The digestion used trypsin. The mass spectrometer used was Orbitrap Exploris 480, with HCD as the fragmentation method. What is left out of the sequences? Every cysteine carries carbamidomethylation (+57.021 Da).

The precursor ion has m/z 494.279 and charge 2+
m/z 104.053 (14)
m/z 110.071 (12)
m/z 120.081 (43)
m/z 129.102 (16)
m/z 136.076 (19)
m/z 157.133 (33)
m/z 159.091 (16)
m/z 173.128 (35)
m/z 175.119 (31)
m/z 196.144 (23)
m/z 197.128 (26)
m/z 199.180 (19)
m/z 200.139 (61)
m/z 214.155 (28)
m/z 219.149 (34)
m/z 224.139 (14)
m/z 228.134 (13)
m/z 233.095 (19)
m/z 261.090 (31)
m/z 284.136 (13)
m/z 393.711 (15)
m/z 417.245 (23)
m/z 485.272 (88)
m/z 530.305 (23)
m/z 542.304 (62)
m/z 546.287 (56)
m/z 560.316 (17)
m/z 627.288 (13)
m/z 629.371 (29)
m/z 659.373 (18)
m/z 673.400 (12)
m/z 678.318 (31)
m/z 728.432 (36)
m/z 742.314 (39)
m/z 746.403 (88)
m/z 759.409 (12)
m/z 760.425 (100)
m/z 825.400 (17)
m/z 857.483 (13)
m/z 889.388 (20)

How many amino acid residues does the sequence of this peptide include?
Length: 8 residues.

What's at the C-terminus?
R, that is, arginine.

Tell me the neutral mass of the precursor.
986.543 Da [(m/z − 1.00728) × 2].

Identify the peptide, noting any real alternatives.
QLSIEIER
Confidence: very high

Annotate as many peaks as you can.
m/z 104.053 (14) [?]
m/z 110.071 (12) [?]
m/z 120.081 (43) [?]
m/z 129.102 (16) [?]
m/z 136.076 (19) [?]
m/z 157.133 (33) [?]
m/z 159.091 (16) [?]
m/z 173.128 (35) [?]
m/z 175.119 (31) [y1]
m/z 196.144 (23) [?]
m/z 197.128 (26) [?]
m/z 199.180 (19) [?]
m/z 200.139 (61) [?]
m/z 214.155 (28) [a2]
m/z 219.149 (34) [?]
m/z 224.139 (14) [b2-H2O]
m/z 228.134 (13) [?]
m/z 233.095 (19) [?]
m/z 261.090 (31) [?]
m/z 284.136 (13) [?]
m/z 393.711 (15) [?]
m/z 417.245 (23) [y3]
m/z 485.272 (88) [parent-H2O^2]
m/z 530.305 (23) [?]
m/z 542.304 (62) [?]
m/z 546.287 (56) [y4]
m/z 560.316 (17) [?]
m/z 627.288 (13) [?]
m/z 629.371 (29) [?]
m/z 659.373 (18) [y5]
m/z 673.400 (12) [?]
m/z 678.318 (31) [?]
m/z 728.432 (36) [?]
m/z 742.314 (39) [?]
m/z 746.403 (88) [y6]
m/z 759.409 (12) [?]
m/z 760.425 (100) [?]
m/z 825.400 (17) [?]
m/z 857.483 (13) [?]
m/z 889.388 (20) [?]